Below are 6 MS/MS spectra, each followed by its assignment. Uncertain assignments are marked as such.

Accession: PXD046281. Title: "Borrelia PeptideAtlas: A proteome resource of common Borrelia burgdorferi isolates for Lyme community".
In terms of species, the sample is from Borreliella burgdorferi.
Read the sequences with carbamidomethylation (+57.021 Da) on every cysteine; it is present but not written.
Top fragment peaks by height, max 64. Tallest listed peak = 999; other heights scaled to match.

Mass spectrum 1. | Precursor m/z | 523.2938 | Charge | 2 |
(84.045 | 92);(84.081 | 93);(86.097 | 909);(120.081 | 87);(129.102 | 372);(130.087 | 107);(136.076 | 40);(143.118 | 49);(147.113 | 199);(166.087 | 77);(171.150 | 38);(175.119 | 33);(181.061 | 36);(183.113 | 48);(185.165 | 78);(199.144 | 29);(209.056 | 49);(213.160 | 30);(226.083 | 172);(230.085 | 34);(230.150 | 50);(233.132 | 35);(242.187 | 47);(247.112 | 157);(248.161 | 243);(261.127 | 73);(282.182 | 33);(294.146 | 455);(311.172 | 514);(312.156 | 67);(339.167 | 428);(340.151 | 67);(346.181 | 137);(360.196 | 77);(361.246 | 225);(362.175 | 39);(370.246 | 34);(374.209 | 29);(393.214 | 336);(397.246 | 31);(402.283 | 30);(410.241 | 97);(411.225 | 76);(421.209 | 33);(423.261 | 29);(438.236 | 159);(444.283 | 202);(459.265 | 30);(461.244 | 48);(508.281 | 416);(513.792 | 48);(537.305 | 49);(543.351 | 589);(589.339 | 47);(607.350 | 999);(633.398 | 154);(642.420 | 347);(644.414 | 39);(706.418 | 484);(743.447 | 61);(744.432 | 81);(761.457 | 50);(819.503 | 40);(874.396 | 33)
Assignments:
147.11: y1 +K
248.16: y2 +T
361.25: y3 +L
508.28: y4 +M[Oxidation]
607.35: y5 +V
706.42: y6 +V
819.50: y7 +I
226.08: b2 +[Glu->pyro-Glu]-EN
339.17: b3 +I
438.24: b4 +V
537.31: b5 +V
129.10: y1-H2O
130.09: y1-NH3
230.15: y2-H2O
444.28: y4-CH4SO
543.35: y5-CH4SO
589.34: y5-H2O
642.42: y6-CH4SO
209.06: b2-NH3
421.21: b4-NH3
84.05: a1
311.17: a3
410.24: a4
513.79: prec-H2O 2+
171.15: internal-VV-CO
185.17: internal-IV-CO
199.14: internal-VV
213.16: internal-IV
233.13: internal-M[Oxidation]L-CO
247.11: internal-VM[Oxidation]
261.13: internal-M[Oxidation]L
346.18: internal-VVM[Oxidation]
360.20: internal-VM[Oxidation]L
362.18: internal-M[Oxidation]LT
459.27: internal-IVVM[Oxidation]
461.24: internal-VM[Oxidation]LT
84.08: immonium K-NH3
86.10: immonium L/I
Top candidate: [Glu->pyro-Glu]-ENIVVM[Oxidation]LTK picked at isotope +1 - 99%
PTMs: cyclisation to pyroglutamate on the N-terminus and oxidation on M6
Chemical formula: C46H81N11O14S

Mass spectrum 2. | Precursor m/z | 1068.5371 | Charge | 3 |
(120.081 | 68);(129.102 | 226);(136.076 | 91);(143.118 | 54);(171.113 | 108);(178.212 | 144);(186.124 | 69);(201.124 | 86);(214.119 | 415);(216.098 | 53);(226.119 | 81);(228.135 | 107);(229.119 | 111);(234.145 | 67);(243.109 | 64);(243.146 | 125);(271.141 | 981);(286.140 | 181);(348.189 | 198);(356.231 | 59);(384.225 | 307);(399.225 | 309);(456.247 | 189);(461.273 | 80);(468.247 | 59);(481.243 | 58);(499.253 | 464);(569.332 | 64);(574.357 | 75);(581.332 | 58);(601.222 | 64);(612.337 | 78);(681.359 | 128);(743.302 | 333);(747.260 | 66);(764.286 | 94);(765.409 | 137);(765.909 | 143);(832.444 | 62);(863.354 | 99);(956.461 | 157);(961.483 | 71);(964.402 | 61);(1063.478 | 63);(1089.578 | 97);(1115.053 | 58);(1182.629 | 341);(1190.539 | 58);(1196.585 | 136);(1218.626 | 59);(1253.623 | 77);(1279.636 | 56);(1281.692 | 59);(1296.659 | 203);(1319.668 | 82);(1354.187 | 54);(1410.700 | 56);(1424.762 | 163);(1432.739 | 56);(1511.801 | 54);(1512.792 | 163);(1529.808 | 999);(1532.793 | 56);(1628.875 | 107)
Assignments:
234.15: y2 +KS
348.19: y3 +N
461.27: y4 +I
574.36: y5 +L
832.44: y7 +EE
961.48: y8 +E
481.24: y8 2+
1218.63: y10 +EK
1319.67: y11 +T
1432.74: y12 +L
1529.81: y13 +P
765.41: y13 2+
1628.88: y14 +V
1115.05: y20 2+
1196.59: y21 2+ +Y
1410.70: y25 2+
1511.80: y13-H2O
1512.79: y13-NH3
243.11: internal-AGN
286.14: internal-GLD
356.23: internal-INK
399.23: internal-LGLD
569.33: internal-PLTEK
136.08: immonium Y
765.91: y13 2+ iso1
Top candidate: [Acetyl]-GLGLDLSIYDDAGNQVPLTEKEEELINKS picked at isotope +1 - 99%
PTMs: acetylation on the N-terminus
Chemical formula: C139H224N34O52

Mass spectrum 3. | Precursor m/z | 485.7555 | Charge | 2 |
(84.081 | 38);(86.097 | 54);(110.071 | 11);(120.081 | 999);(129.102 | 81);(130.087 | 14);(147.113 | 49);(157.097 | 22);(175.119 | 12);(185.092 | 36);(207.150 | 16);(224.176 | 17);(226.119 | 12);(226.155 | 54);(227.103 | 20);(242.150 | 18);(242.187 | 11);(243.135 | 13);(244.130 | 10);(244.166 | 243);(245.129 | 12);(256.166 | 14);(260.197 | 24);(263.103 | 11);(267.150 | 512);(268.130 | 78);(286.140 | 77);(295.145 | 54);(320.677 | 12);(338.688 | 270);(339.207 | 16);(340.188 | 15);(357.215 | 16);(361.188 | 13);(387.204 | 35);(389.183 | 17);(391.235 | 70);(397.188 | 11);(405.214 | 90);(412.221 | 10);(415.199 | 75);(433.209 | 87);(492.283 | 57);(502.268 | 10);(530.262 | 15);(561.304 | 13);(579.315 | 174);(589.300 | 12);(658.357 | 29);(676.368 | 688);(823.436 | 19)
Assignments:
147.11: y1 +K
244.17: y2 +P
676.37: y6
338.69: y6 2+
823.44: y7 +F
412.22: y7 2+
295.15: b2 +FF
129.10: y1-H2O
130.09: y1-NH3
226.16: y2-H2O
267.15: a2
263.10: internal-FN[Deamidated]
286.14: internal-N[Deamidated]LG
433.21: internal-FN[Deamidated]LG
84.08: immonium K-NH3
86.10: immonium L/I
120.08: immonium F
Top candidate: FFFN[Deamidated]LGPK - 98%
PTMs: deamidation on N4
Chemical formula: C50H67N9O11

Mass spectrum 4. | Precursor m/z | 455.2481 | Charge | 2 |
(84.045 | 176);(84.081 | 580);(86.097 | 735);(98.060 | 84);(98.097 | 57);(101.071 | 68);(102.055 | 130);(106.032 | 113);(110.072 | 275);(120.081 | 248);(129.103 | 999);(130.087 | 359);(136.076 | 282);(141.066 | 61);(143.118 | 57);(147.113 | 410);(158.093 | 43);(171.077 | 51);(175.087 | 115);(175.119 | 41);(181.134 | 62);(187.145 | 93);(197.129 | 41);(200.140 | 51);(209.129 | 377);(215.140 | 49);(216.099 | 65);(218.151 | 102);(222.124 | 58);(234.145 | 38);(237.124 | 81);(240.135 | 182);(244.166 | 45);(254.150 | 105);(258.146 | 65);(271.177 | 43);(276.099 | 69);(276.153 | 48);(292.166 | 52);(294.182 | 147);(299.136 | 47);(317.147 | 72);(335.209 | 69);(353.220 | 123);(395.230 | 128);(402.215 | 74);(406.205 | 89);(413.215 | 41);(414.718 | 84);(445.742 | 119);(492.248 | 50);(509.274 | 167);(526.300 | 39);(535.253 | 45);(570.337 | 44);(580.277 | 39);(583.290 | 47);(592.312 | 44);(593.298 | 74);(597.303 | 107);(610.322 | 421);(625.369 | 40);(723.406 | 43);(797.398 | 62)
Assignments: -
Top candidate: none found

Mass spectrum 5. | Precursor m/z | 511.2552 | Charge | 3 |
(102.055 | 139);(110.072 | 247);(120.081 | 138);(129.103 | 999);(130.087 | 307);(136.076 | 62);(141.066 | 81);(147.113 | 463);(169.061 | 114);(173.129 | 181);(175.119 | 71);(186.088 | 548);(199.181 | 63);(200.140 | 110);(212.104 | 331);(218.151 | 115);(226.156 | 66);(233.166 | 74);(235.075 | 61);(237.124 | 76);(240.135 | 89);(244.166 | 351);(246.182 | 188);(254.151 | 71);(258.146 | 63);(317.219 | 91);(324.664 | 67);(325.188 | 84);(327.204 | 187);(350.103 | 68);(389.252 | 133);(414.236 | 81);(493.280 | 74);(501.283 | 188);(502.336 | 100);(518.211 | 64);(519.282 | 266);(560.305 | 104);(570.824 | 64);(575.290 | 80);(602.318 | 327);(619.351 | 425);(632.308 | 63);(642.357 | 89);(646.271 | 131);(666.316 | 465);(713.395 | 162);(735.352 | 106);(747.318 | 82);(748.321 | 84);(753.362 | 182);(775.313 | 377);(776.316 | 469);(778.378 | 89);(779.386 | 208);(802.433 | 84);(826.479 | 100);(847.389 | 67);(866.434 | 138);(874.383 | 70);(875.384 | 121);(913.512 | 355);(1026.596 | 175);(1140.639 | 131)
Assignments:
147.11: y1 +K
218.15: y2 +A
317.22: y3 +V
779.39: y7
519.28: b5
666.32: b6 +M[Oxidation]
753.36: b7 +S
866.43: b8 +L
129.10: y1-H2O
130.09: y1-NH3
200.14: y2-H2O
602.32: y6-CH4SO
802.43: y8-CH4SO
414.24: b4-H2O
501.28: b5-H2O
324.66: b6-H2O 2+
735.35: b7-H2O
350.10: internal-M[Oxidation]SD
120.08: immonium F
Top candidate: KFVGSM[Oxidation]SLM[Oxidation]SDVAK - 99%
PTMs: oxidation on M6 and oxidation on M9
Chemical formula: C65H110N16O22S2

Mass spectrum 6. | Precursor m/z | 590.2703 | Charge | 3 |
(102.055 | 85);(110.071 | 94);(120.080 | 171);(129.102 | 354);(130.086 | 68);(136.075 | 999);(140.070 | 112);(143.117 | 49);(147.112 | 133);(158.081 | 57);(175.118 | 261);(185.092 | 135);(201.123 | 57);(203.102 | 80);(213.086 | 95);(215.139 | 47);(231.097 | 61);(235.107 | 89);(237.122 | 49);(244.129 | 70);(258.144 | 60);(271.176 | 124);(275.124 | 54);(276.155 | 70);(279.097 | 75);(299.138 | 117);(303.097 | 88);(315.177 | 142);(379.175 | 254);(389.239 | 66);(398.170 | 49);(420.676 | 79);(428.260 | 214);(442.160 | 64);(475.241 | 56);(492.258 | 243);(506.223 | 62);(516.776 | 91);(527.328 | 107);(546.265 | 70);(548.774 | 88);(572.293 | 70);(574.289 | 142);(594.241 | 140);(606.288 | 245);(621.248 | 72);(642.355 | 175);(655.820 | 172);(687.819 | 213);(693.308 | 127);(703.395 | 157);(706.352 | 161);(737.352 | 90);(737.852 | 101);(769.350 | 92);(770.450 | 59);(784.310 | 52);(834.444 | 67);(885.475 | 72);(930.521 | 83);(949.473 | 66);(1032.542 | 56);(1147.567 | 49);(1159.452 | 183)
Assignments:
175.12: y1 +R
379.18: y3 +GM[Oxidation]
492.26: y4 +I
706.35: y6 +DV
834.44: y7 +K
949.47: y8 +D
475.24: y8 2+
548.77: y9 2+ +F
606.29: y10 2+ +D
687.82: y11 2+ +Y
769.35: y12 2+ +Y
231.10: b2 +ET
315.18: y3-CH4SO
428.26: y4-CH4SO
527.33: y5-CH4SO
642.36: y6-CH4SO
770.45: y7-CH4SO
885.48: y8-CH4SO
1032.54: y9-CH4SO
516.78: y9-CH4SO 2+
1147.57: y10-CH4SO
574.29: y10-CH4SO 2+
655.82: y11-CH4SO 2+
737.35: y12-CH4SO 2+
213.09: b2-H2O
1159.45: b9-H2O
102.06: a1
203.10: a2
244.13: internal-DK
279.10: internal-YD
442.16: internal-YYD
506.22: internal-DFDK
120.08: immonium F
136.08: immonium Y
737.85: y12-CH4SO 2+ iso1
Top candidate: ETYYDFDKDVIGM[Oxidation]R picked at isotope +1 - 99%
PTMs: oxidation on M13
Chemical formula: C78H114N18O27S